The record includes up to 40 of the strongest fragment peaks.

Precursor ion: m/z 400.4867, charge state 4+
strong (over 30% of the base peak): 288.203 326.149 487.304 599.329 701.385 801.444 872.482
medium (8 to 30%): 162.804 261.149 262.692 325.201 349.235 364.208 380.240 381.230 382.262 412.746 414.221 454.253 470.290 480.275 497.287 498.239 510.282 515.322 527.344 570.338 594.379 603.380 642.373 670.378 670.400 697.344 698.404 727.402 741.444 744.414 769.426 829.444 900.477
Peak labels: 487.304 is y4, 872.482 is a9, 801.444 is a8, 701.385 is b6, 288.203 is y2, 515.322 is b4, 829.444 is b8, 900.477 is b9
Call: MVKRADAGAIVAQLR [90%]
Modified residues: none
Error: +5.7 ppm
Intensity explained: 36%
Measured neutral mass: 1597.918 Da

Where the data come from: Digestion enzyme: trypsin.